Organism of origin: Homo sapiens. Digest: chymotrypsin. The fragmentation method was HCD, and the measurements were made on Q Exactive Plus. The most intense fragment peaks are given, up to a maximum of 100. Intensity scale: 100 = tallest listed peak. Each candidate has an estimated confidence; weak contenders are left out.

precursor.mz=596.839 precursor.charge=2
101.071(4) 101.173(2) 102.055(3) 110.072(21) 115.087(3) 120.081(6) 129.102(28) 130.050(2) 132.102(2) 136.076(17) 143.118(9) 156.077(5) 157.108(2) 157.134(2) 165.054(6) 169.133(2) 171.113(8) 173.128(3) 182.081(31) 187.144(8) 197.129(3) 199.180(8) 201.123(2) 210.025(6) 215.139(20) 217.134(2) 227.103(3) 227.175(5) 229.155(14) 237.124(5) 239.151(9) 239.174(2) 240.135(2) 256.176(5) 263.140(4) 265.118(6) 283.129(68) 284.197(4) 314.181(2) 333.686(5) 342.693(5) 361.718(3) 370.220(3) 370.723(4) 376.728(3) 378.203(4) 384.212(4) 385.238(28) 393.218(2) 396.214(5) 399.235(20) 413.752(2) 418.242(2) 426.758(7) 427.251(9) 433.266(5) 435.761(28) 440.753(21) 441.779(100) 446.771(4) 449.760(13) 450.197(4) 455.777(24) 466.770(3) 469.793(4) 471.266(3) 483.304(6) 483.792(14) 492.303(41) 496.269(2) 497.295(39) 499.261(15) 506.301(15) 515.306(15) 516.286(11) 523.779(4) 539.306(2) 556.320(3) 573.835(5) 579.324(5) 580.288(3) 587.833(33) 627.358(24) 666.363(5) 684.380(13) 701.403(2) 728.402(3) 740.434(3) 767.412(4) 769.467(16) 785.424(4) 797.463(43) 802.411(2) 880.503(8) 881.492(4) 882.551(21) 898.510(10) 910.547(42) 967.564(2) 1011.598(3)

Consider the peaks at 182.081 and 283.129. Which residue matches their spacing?
The separation is 101.048, consistent with threonine (T) at residue mass 101.048.

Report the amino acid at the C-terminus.
Tyrosine, written Y.

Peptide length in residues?
It contains 10 residues.

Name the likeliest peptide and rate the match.
VRNEKGLLTY - 99%

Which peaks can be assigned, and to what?
182.081 y1 | 283.129 y2 | 396.214 y3 | 256.176 b2 | 370.220 b3 | 499.261 b4 | 627.358 b5 | 314.181 b5++ | 684.380 b6 | 342.693 b6++ | 797.463 b7 | 399.235 b7++ | 910.547 b8 | 455.777 b8++ | 1011.598 b9 | 506.301 b9++ | 265.118 y2-H2O | 378.203 y3-H2O | 239.151 b2-NH3 | 666.363 b6-H2O | 333.686 b6-H2O++ | 446.771 b8-H2O++ | 497.295 b9-H2O++ | 471.266 a4 | 769.467 a7 | 882.551 a8 | 587.833 prec-H2O++ | 143.118 internal GL-CO | 171.113 internal GL | 187.144 internal LT-CO | 197.129 internal LT-H2O | 199.180 internal LL-CO | 215.139 internal LT | 227.175 internal LL | 284.197 internal GLL | 102.055 imm. E | 136.076 imm. Y